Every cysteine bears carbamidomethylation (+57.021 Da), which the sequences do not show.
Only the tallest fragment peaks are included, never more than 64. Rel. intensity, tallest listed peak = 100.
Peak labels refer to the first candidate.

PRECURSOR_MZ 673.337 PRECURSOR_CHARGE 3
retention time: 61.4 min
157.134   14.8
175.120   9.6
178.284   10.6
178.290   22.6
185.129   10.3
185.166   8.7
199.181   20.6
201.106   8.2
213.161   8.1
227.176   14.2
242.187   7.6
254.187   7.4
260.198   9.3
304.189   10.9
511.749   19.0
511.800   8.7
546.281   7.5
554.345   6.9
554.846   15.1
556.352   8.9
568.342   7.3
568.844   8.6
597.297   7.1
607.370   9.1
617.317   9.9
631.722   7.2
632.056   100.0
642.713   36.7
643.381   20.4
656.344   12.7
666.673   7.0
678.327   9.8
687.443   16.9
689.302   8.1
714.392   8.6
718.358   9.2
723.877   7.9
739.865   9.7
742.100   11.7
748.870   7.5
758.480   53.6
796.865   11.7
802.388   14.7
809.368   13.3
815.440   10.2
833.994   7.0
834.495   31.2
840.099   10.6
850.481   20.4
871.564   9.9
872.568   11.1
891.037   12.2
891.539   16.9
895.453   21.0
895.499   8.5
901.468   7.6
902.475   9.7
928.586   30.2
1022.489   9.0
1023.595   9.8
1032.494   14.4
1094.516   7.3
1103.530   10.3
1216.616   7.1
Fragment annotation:
ion	m/z
y(1)	175.120
y(6)	714.392
y(7)	815.440
y(9)	1032.494
y(10)	1103.530
y(11)	1216.616
y(16)²⁺	895.453
b(6)	689.302
b(7)	802.388
y(12)-H2O²⁺	656.344
a(2)	201.106
Peptide candidates:
1. PMSMELLLAGCTTTVTHR - 0.90
Cleavages seen: 8 of 17 | Organism: Escherichia coli | Neutral mass: 2016.989 Da | Order not fixed by the main ion series: P1-M2, S3-L6, G10-C11, T13-H17

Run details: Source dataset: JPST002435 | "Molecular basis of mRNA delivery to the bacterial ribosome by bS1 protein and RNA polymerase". The sample was taken from Escherichia coli. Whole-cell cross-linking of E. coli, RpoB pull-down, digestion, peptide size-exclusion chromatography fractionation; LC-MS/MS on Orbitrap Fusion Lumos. Experimental condition: fraction: peptide SEC fraction 8. Enzyme: trypsin. Precursors were fragmented using HCD; instrument: Orbitrap Fusion Lumos.